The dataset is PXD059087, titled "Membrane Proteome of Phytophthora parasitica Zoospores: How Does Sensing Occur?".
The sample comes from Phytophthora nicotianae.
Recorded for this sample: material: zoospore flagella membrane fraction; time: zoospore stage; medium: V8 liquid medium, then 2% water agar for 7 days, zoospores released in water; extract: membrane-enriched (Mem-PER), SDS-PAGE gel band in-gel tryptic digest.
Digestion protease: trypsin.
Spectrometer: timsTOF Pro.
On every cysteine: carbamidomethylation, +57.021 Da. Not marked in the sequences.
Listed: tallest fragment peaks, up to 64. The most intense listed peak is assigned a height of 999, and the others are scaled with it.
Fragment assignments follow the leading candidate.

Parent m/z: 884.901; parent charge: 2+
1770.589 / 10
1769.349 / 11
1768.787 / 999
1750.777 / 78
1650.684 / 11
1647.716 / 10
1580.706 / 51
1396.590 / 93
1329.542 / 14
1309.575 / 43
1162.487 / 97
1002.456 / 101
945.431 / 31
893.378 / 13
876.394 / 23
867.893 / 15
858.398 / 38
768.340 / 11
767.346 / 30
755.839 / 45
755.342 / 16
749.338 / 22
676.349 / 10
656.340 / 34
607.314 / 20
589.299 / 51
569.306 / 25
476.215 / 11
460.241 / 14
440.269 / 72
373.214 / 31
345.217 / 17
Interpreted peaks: 440.269 is y4+; 569.306 is y5+ +E; 656.340 is y6+ +S; 858.398 is y8+ +SD; 945.431 is y9+ +S; 1002.456 is y10+ +G; 1162.487 is y11+ +C; 1309.575 is y12+ +F; 1396.590 is y13+ +S; 755.342 is y14++ +L; 1580.706 is y15+ +A; 373.214 is b4+; 460.241 is b5+ +S; 607.314 is b6+ +F; 767.346 is b7+ +C; 1329.542 is b13+; 589.299 is b6-H2O+; 749.338 is b7-H2O+; 893.378 is b9-H2O+; 345.217 is a4+; 876.394 is prec-NH3++; 1768.787 is prec+
Shortlist:
1. TSALSFCGSSDSEPAPR: very high, 99%
Modified residues: only the fixed ones
Theoretical neutral mass: 1767.7734 Da
Explained intensity: 90%
Bond coverage: 11 of 16
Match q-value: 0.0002
Precursor neutral mass: 1767.787 Da
Order taken from the database: T1-S2, S10-D11, P14-R17